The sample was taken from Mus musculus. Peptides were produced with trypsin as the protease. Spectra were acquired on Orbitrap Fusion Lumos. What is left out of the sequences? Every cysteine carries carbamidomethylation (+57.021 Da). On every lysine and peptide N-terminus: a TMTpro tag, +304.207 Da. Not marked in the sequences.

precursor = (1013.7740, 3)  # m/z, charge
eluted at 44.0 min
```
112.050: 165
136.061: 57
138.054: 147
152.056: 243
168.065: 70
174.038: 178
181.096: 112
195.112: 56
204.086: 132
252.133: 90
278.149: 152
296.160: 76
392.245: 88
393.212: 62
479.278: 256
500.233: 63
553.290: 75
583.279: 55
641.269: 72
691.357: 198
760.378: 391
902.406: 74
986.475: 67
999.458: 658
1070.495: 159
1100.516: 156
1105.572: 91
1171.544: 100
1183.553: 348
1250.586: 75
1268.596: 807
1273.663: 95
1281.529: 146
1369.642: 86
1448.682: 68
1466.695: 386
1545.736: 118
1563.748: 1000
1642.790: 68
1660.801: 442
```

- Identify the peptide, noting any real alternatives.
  {"SSPDS(ph)PENT(ph)PPPTPTAPSSGSQHSGR": 0.99}

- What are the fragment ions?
  PP internal	195.112
PPT-H2O internal	278.149
PPT internal	296.160
b1	392.245
PPPT internal	393.212
b2	479.278
y10(2+)	500.233
b4	691.357
b5-H3PO4	760.378
y9	902.406
b7-H3PO4	986.475
y10	999.458
y11	1070.495
b8-H3PO4	1100.516
y12	1171.544
y13-H2O	1250.586
y13	1268.596
b9-H3PO4	1281.529
y14	1369.642
y15-H2O	1448.682
y15	1466.695
y16-H2O	1545.736
y16	1563.748
y17-H2O	1642.790
y17	1660.801